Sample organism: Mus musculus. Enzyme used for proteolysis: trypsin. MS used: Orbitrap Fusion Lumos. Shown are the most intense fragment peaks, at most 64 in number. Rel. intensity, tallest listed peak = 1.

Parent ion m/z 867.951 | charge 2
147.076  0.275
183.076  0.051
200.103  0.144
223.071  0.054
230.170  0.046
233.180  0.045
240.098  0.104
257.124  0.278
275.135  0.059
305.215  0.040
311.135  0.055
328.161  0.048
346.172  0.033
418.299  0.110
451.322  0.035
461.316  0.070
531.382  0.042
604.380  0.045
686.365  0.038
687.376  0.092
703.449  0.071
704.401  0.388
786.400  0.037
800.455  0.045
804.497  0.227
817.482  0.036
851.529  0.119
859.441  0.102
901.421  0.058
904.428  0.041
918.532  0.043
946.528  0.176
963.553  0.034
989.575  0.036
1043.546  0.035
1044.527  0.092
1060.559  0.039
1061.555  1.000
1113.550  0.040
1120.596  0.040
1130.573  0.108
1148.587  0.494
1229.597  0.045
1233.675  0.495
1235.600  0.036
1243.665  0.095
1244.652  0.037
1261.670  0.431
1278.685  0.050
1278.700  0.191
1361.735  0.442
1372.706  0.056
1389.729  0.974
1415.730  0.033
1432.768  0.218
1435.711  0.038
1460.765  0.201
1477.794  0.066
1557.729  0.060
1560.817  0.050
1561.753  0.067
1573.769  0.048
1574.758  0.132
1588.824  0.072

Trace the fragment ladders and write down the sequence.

With m/z 867.951 and charge 2+, the precursor has a neutral mass of 1733.887 Da.

Reading the y ions from the C-terminus, with water plus a proton (19.018) as the start:
y1 147.076: +128.058 = Q
y2 275.135: +128.059 = Q
y3 346.172: +71.037 = A
Mass difference, last y ion to MH+: 1388.72 = residues not identified by this step

The b ions, taken from the N-terminus, build up from a proton (1.007):
b1 461.316: +460.309 = R with the terminal +304.21
b3 704.401: +243.085 = a mass that would fit D + Q, or E + N, or G + W
b4 817.482: +113.081 = L/I
b5 946.528: +129.046 = E
b6 1061.555: +115.027 = D
b7 1148.587: +87.032 = S
b8 1261.670: +113.083 = L/I
b9 1389.729: +128.059 = Q
b10 1460.765: +71.036 = A
b11 1588.824: +128.059 = Q
Subtracting water and the last b ion from MH+: 128.06 = Q

Result: [TMTpro]-R[gap 243.085]LEDSLQAQQ, incomplete where a mass is shown. Leu and Ile weigh the same, so both are written L.

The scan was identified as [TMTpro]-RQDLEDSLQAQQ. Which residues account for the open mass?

243.085: QD, 243.086 by calculation
Calculated mass 1733.887 Da; observed 1733.887 Da.

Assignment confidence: 0.99
Assignments: 147.076: y1 | 200.103: int. QA | 257.124: y2-H2O | 275.135: y2 | 305.215: intact tag | 328.161: y3-H2O | 346.172: y3 | 461.316: b1 | 686.365: b9-H2O²⁺ | 687.376: b3-NH3 | 704.401: b3 | 786.400: b11-NH3²⁺ | 800.455: b4-NH3 | 817.482: b4 | 859.441: prec-NH3²⁺ | 918.532: a5 | 946.528: b5 | 1043.546: b6-H2O | 1044.527: b6-NH3 | 1061.555: b6 | 1120.596: a7 | 1130.573: b7-H2O | 1148.587: b7 | 1233.675: a8 | 1243.665: b8-H2O | 1244.652: b8-NH3 | 1261.670: b8 | 1361.735: a9 | 1372.706: b9-NH3 | 1389.729: b9 | 1432.768: a10 | 1460.765: b10 | 1588.824: b11